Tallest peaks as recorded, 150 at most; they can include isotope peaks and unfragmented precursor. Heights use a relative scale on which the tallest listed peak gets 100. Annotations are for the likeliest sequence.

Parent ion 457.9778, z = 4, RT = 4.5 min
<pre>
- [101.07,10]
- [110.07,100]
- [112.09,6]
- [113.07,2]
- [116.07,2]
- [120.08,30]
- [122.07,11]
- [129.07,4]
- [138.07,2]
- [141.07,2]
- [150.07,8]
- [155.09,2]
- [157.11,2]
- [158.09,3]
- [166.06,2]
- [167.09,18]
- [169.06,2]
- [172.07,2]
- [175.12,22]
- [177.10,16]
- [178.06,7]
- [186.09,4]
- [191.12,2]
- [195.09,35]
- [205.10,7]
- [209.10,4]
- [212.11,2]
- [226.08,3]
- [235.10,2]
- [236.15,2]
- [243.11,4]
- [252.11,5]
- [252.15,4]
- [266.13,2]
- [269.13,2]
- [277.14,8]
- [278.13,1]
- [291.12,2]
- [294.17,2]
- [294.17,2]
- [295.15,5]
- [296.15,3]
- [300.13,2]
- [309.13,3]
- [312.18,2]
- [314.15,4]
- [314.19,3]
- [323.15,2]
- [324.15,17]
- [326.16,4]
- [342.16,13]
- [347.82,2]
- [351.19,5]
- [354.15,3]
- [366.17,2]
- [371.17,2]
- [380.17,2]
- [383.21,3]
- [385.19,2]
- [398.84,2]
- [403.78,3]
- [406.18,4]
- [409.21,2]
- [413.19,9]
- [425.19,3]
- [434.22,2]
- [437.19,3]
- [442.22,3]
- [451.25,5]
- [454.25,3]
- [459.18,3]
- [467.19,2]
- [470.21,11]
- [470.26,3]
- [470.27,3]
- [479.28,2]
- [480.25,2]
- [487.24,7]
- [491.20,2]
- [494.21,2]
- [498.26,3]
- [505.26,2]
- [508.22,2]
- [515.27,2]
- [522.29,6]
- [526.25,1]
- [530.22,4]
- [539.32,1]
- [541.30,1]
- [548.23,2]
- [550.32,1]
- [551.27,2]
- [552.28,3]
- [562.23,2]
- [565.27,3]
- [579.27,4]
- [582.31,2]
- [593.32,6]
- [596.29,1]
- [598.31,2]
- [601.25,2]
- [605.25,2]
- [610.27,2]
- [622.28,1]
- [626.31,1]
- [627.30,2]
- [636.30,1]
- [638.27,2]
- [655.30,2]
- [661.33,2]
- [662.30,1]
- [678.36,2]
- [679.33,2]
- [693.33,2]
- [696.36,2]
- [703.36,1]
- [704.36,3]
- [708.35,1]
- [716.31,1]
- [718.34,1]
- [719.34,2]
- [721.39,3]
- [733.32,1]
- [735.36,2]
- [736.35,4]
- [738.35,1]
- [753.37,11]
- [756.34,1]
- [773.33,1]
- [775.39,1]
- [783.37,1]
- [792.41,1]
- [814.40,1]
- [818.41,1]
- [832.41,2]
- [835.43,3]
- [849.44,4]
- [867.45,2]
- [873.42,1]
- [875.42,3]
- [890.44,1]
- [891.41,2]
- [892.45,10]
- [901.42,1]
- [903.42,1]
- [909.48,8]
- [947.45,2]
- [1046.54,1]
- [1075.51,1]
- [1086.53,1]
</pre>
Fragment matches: no ion series assigned
ID: no confident match
Precursor neutral mass: 1827.882 Da
Several fragments fit a peptide of similar m/z: HGFAGQGAGHGNQAAHRR, charge 4, m/z 457.98; its peaks: 175.12 is y1 | 195.09 is b2 | 342.16 is b3 | 413.19 is b4 | 470.21 is b5 | 539.32 is y4 | 655.30 is b7 | 909.48 is y8

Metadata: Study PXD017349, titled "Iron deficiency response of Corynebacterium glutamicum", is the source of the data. Species of origin: Corynebacterium glutamicum ATCC 13032. Cells disrupted by bead beating; soluble proteins digested in solution with trypsin; ultrafiltered through a 10 kDa filter; nanoLC-MS/MS shotgun (DDA) and SWATH-MS on a TripleTOF 6600. Sample conditions: strain: ATCC 13032; genotype: wild type; material: cells; medium: glucose minimal medium; time: late exponential phase; treatment: regular iron; dose: 36 µM iron. The enzyme used for digestion was trypsin. The instrument used was TripleTOF 6600.